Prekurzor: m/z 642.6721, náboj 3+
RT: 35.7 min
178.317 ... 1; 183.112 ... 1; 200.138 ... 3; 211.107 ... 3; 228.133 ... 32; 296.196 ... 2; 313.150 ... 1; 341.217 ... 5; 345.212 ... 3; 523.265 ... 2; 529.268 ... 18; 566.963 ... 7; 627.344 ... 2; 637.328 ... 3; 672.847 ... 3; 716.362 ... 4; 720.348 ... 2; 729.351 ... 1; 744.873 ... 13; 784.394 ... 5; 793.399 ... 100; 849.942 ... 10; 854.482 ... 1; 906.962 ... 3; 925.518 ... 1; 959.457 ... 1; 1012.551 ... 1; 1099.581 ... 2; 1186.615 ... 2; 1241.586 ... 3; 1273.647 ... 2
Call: INLPGSASSSSAARPANPTK - 0.99
Modifications: none
Chemical formula: C80H136N26O29
Precursor mass error: -1.1 ppm
Matched intensity: 94%
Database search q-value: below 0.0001
Measured neutral mass: 1924.994 Da
Annotation: y3 345.212 | y6 627.344 | y8 854.482 | y9 925.518 | y10 1012.551 | y11 1099.581 | y12 1186.615 | y13 1273.647 | y13^2 637.328 | y14^2 672.847 | y15^2 716.362 | y16^2 744.873 | y17^2 793.399 | y17^3 529.268 | y18^2 849.942 | y18^3 566.963 | y19^2 906.962 | b2 228.133 | b3 341.217 | y17-H2O^2 784.394 | b2-NH3 211.107 | a2 200.138 | internal NPT 313.150

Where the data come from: The study covers Yarrowia lipolytica and Rhodotorula toruloides. The sample: strain: IFO0880; material: cells; method: label-free data-dependent acquisition, Orbitrap Fusion Lumos. The sample was digested using trypsin. Fragmentation type: HCD.